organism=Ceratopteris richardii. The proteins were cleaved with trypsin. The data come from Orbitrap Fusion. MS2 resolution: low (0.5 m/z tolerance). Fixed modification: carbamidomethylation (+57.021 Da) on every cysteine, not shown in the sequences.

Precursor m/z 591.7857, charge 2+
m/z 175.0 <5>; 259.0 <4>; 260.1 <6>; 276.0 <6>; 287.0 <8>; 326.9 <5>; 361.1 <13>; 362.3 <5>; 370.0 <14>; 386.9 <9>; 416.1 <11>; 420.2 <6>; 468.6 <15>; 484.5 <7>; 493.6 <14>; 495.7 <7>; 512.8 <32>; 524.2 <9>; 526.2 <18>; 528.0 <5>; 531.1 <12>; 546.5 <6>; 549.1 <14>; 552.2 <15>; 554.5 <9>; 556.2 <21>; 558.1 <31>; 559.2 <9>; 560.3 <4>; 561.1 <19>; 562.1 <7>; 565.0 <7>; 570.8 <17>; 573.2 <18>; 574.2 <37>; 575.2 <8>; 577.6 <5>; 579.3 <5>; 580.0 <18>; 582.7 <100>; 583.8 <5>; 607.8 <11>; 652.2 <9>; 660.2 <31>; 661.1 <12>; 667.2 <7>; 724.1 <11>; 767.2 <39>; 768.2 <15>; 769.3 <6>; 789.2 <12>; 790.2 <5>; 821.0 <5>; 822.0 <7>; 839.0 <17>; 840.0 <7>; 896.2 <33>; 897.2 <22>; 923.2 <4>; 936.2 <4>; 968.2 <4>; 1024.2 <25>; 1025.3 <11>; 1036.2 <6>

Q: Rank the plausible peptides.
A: ASGAEDQYTLK (prob. 0.99)

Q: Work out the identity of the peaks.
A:
m/z 259.0: a4
m/z 260.1: y2
m/z 287.0: b4
m/z 361.1: y3
m/z 416.1: b5
m/z 512.8: y9²⁺
m/z 524.2: y4
m/z 531.1: b6
m/z 556.2: y10²⁺
m/z 582.7: parent-H2O²⁺
m/z 652.2: y5
m/z 767.2: y6
m/z 768.2: y6 isotope
m/z 822.0: b8
m/z 896.2: y7
m/z 897.2: y7 isotope
m/z 923.2: b9
m/z 1024.2: y9
m/z 1025.3: y9 isotope
m/z 1036.2: b10